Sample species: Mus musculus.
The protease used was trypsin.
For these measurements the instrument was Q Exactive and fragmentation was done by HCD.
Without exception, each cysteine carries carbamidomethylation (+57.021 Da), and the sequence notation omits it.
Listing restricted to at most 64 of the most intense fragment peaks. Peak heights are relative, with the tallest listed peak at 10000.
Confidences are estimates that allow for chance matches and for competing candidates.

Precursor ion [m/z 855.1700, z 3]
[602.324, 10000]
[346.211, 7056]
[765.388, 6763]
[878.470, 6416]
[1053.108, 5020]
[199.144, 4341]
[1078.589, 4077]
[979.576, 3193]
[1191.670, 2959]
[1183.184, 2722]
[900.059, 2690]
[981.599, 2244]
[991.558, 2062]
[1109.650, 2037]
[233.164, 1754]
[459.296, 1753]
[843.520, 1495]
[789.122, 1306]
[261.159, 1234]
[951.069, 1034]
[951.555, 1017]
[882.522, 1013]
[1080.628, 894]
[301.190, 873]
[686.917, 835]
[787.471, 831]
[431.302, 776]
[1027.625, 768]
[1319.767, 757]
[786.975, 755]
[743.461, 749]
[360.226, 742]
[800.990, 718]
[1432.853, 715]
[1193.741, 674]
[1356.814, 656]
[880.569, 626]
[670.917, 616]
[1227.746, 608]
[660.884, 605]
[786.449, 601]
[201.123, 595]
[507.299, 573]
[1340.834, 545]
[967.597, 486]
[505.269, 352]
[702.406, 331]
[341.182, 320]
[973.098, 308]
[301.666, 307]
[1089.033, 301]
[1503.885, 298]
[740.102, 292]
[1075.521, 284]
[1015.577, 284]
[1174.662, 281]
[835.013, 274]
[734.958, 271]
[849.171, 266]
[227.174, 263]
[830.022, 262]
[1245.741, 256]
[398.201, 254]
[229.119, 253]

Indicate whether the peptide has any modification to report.
No reportable modification.

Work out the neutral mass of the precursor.
2562.488 Da, the result of (m/z minus 1.00728) times 3.

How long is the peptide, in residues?
A total of 23 residues.

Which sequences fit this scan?
VVFIFGPDKKLKLSILYPATTGR
Assignment confidence: 0.99

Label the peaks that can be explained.
199.144	b(2)
201.123	int. LS
227.174	int. IL
233.164	int. FI-CO
261.159	int. FI
301.666	y(6)^2
341.182	int. PDK
346.211	b(3)
360.226	int. VFI
398.201	int. GPDK
431.302	a(4)
459.296	b(4)
505.269	y(5)
507.299	int. VFIF
602.324	y(6)
686.917	b(12)^2
740.102	y(20)^3
743.461	b(13)^2
765.388	y(7)
786.975	b(14)^2
787.471	b(14)^2 isotope
789.122	y(21)^3
835.013	b(15)-NH3^2
843.520	b(15)^2
849.171	p-H2O^3
878.470	y(8)
900.059	b(16)^2
951.069	y(17)^2
979.576	y(18)^2
981.599	b(17)^2
991.558	y(9)
1053.108	y(19)^2
1078.589	y(10)
1109.650	y(20)^2
1183.184	y(21)^2
1191.670	y(11)
1319.767	y(12)
1432.853	y(13)